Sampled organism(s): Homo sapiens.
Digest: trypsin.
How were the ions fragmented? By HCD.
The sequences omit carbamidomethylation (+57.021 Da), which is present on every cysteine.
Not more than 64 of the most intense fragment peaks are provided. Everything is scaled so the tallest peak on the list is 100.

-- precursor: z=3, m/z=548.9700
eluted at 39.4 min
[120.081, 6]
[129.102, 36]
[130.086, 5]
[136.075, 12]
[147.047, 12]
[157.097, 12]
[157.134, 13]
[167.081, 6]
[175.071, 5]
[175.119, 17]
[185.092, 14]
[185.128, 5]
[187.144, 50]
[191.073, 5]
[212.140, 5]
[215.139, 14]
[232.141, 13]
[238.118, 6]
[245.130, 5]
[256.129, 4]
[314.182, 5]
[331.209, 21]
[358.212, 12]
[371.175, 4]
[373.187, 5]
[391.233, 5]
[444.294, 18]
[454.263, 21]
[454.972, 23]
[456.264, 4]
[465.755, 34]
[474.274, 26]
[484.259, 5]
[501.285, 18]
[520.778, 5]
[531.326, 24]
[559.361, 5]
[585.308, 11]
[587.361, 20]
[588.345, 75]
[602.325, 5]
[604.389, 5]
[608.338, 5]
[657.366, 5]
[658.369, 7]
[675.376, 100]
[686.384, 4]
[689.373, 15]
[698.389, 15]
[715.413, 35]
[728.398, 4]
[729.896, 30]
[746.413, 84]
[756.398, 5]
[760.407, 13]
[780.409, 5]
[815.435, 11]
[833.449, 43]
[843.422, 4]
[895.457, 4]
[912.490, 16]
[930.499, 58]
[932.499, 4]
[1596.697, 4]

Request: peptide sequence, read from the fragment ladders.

Converting the precursor at m/z 548.9700 (3+) to neutral mass gives 1643.888 Da.

y series, read from the C-terminus, starting from water plus a proton (19.018):
y1 175.119: +156.101 = R
y2 232.141: +57.022 = G
y3 331.209: +99.068 = V
y4 444.294: +113.085 = L/I
y5 531.326: +87.032 = S
y6 588.345: +57.019 = G
y7 675.376: +87.031 = S
y8 746.413: +71.037 = A
y9 833.449: +87.036 = S
y10 930.499: +97.050 = P
Difference between MH+ and the last y ion: 714.40 = an unresolved gap

Reading from the N-terminal end, the b series starts at a proton (1.007):
b2 215.139: +214.132 = a gap (could be L/I + T, in either order)
b4 474.274: +259.135 = a gap (could be K + M, in either order)
b5 587.361: +113.087 = L/I
b6 715.413: +128.052 = Q

What the steps support is <214.132><259.135>LQPSASGSLVGR; they leave the rest open. L is written for L/I.

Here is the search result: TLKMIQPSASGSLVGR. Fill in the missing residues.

214.132 = TL (calculated 214.132)
259.135 = KM (calculated 259.135)
Calculated mass 1643.903 Da; observed 1643.888 Da.

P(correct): 90%
Fragment annotation:
* 129.102 = VG-CO internal
* 157.097 = VG internal
* 167.081 = PS-H2O internal
* 175.119 = y(1)
* 185.092 = PS internal
* 187.144 = a(2)
* 215.139 = b(2)
* 232.141 = y(2)
* 238.118 = PSA-H2O internal
* 245.130 = MI internal
* 256.129 = PSA internal
* 314.182 = y(3)-NH3
* 331.209 = y(3)
* 358.212 = b(6)++
* 373.187 = MIQ internal
* 444.294 = y(4)
* 456.264 = b(4)-H2O
* 465.755 = y(10)++
* 474.274 = b(4)
* 501.285 = KMIQ internal
* 520.778 = b(10)-NH3++
* 531.326 = y(5)
* 559.361 = a(5)
* 587.361 = b(5)
* 588.345 = y(6)
* 657.366 = y(7)-H2O
* 675.376 = y(7)
* 698.389 = b(6)-NH3
* 715.413 = b(6)
* 728.398 = y(8)-H2O
* 746.413 = y(8)
* 815.435 = y(9)-H2O
* 833.449 = y(9)
* 912.490 = y(10)-H2O
* 930.499 = y(10)